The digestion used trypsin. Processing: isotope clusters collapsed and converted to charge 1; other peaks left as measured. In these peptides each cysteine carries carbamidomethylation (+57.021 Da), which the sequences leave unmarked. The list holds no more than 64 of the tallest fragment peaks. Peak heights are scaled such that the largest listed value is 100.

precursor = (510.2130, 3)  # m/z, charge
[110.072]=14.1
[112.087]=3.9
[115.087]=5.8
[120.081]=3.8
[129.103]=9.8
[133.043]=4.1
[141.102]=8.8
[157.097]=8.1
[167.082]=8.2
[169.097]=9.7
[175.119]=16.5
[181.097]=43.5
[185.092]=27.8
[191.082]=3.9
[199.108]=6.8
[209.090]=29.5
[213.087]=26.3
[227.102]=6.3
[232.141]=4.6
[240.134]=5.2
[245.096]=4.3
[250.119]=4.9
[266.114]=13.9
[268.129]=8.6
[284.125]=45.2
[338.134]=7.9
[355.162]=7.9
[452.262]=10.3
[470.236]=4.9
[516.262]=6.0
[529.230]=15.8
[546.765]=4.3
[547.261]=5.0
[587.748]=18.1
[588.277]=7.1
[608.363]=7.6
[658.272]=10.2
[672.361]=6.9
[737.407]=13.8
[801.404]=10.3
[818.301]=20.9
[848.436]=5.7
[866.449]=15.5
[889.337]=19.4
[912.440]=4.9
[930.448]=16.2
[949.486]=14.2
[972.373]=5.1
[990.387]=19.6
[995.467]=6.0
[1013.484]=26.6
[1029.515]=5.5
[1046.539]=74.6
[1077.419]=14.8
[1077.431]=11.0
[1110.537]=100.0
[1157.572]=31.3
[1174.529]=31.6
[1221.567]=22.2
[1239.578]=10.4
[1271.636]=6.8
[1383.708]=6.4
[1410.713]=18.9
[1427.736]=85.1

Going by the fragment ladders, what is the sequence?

The precursor, m/z 510.2130 with charge state 3+, has neutral mass 1527.617 Da.

y fragments, read from the C-terminus, starting with one water and one proton (19.018):
y1 175.119: +156.101 = R
y2 232.141: +57.022 = G
y4 529.230: +297.089 = a gap that may be C(+57.02) + H (this step gives no order)
y5 658.272: +129.042 = E
y6 818.301: +160.029 = C(+57.02)
y7 889.337: +71.036 = A
y8 990.387: +101.050 = T
y9 1077.419: +87.032 = S
Remainder from the last y ion to MH+: 451.21 = a gap, left open

b ions in order from the N-terminus, measured from a proton (1.007):
b2 213.087: +212.080 = a gap that may be D + P (this step gives no order)
b3 284.125: +71.038 = A
b4 355.162: +71.037 = A

b 355.162 plus y 1077.419 differs from the neutral mass plus two protons by 97.05 = P

Reading, N- to C-terminus: (212.080 Da)AAPSTACE(297.089 Da)GR (unresolved stretches are given as masses).

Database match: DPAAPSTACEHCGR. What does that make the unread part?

212.080: DP, 212.080 by calculation
297.089: HC[Carbamidomethyl], 297.090 by calculation
Whole peptide: calculated 1527.619 Da, measured 1527.617.

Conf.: 0.99
Annotated peaks:
imm. H 110.072
imm. R-NH3 112.087
imm. C(cam) 133.043
y1 175.119
a2 185.092
b2 213.087
y2 232.141
int(PAA) 240.134
b3-H2O 266.114
b3 284.125
b4 355.162
y4 529.230
y5 658.272
y6 818.301
y7 889.337
y8-H2O 972.373
y8 990.387
y9 1077.419